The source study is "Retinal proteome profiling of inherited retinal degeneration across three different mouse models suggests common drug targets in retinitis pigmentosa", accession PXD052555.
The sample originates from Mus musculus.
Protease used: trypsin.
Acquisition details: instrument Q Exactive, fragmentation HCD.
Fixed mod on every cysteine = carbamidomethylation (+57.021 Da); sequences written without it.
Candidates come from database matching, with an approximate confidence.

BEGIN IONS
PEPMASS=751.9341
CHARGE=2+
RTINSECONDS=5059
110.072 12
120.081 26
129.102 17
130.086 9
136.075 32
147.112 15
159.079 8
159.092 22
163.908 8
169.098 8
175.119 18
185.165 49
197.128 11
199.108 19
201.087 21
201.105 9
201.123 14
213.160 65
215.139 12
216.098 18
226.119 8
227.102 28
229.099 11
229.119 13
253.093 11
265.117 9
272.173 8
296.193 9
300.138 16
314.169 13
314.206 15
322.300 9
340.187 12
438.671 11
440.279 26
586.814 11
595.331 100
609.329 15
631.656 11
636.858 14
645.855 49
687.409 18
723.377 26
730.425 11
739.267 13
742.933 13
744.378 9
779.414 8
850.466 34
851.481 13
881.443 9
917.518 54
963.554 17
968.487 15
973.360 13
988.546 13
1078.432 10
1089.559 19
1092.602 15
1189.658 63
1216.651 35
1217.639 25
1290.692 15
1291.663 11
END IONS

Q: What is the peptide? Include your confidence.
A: VLTPELYAELRAK
Certainty: very strong, 99%

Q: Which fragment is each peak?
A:
- 129.102: y(1)-H2O
- 130.086: y(1)-NH3
- 136.075: Imm-Y
- 147.112: y(1)
- 185.165: a(2)
- 197.128: internal LT-H2O
- 199.108: internal TP
- 201.087: internal AE
- 201.123: y(2)-NH3
- 213.160: b(2)
- 215.139: internal LT
- 227.102: internal PE
- 296.193: b(3)-H2O
- 314.169: internal AEL
- 314.206: b(3)
- 340.187: internal PEL
- 586.814: y(10)-NH3^2+
- 595.331: y(10)^2+
- 636.858: y(11)-H2O^2+
- 645.855: y(11)^2+
- 687.409: y(6)
- 742.933: prec-H2O^2+
- 850.466: y(7)
- 963.554: y(8)
- 1092.602: y(9)
- 1189.658: y(10)
- 1290.692: y(11)

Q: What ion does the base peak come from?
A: For m/z 595.331, the assignment is y(10)^2+: the last 10 residues (PELYAELRAK), charge 2+.